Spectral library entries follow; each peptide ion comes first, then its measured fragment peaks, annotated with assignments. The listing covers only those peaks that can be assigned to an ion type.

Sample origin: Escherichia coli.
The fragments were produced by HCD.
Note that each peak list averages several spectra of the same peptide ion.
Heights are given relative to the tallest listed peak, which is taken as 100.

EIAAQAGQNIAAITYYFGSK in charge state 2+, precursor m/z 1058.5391
243.1332[36] b2
291.1657[44] y3
296.1594[63] b3-H2O
314.1700[47] b3
385.2072[17] b4
438.2347[57] y4
584.3025[22] b6
601.2960[50] y5
764.3590[24] y6
865.4080[100] y7
978.4904[25] y8
1049.5289[40] y9
1120.5629[80] y10
1347.6907[29] y12
Posterior probability: 0.99

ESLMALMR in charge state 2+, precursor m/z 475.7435
84.0455[9] immonium E-H2O
86.0975[100] immonium L/I
102.0561[9] a1
104.0539[16] immonium M
173.1296[7] internal SL-CO
175.1203[18] y1
189.0883[6] a2
199.0727[9] b2-H2O
201.1246[5] internal SL
217.0841[5] b2
217.1368[9] internal LM-CO
245.1323[5] internal LM
306.1614[8] y2
312.1573[12] b3-H2O
419.2470[15] y3
490.2841[41] y4
621.3242[28] y5
734.4106[7] y6
Posterior probability: 0.99

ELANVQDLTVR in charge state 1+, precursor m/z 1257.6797
112.0872[3] immonium R-NH3
158.0927[4] internal AN-CO
175.1187[67] y1
186.0881[3] internal AN
274.1876[8] y2
375.2353[8] y3
428.2158[4] b4
457.2045[2] internal NVQD
488.3184[100] y4
499.2858[2] a5
509.2741[10] b5-H2O
510.2589[3] b5-NH3
527.2845[8] b5
586.3193[3] y5-NH3
603.3479[7] y5
714.3773[3] y6-NH3
752.3637[3] b7-H2O
753.3423[2] b7-NH3
770.3704[4] b7
866.4279[2] b8-NH3
927.4912[3] y8-NH3
966.4953[4] b9-H2O
1128.6364[12] y10
1239.6682[75] precursor-H2O
1240.6531[15] precursor-NH3
Posterior probability: 0.99

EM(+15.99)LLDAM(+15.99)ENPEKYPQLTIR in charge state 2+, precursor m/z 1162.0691
129.1136[3] immonium R
175.1192[12] y1
213.0873[2] b2-CH4SO
259.0750[5] b2-H2O
277.0853[7] b2
288.2036[4] y2
372.1598[7] b3-H2O
389.2515[7] y3
390.1695[8] b3
485.2424[3] b4-H2O
502.3358[3] y4
600.2713[4] b5-H2O
727.4460[47] y6
821.4366[7] y14-CH4SO++
853.4337[15] y14++
890.5108[23] y7
910.9474[4] y15++
967.4909[3] y16++
1018.6035[7] y8
1130.0767[100] precursor-CH4SO++
1153.0730[15] precursor-H2O++
1153.5673[23] precursor-NH3++
1244.7006[25] y10
1358.7437[9] y11
1487.7899[6] y12
1532.6970[3] b13-CH4SO
1570.8304[3] y13-CH4SO
1596.6912[3] b13
Posterior probability: 0.99